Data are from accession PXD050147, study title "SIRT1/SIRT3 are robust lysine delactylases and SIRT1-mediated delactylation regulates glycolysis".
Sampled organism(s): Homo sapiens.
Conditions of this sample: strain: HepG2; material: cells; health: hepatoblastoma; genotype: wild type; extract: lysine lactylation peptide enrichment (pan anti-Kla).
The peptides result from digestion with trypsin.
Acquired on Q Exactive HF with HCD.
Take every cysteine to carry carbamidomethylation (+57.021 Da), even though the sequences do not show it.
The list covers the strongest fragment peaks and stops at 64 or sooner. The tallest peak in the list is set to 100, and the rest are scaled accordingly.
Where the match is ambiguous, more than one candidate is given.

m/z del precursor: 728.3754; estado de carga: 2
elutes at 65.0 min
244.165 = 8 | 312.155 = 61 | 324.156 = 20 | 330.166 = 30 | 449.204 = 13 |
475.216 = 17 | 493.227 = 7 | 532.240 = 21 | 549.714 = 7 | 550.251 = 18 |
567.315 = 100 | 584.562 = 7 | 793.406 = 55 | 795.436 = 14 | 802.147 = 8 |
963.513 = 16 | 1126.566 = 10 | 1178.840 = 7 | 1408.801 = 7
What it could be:
- EK(lac)YGIPEPPEPK 90%
Mods: lactylation on K2
Theoretical neutral mass: 1454.7293 Da
Bonds covered: 6 of 11
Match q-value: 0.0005
Neutral mass: 1454.736 Da
Residues whose order the peaks leave open: E1-K2, P6-E7, P8-E10, P11-K12
Interpreted peaks: 244.165 -> y2; 312.155 -> b2-H2O; 324.156 -> PEP internal; 330.166 -> b2; 475.216 -> b3-H2O; 493.227 -> b3; 532.240 -> b4-H2O; 550.251 -> b4; 567.315 -> y5; 793.406 -> y7; 963.513 -> y9; 1126.566 -> y10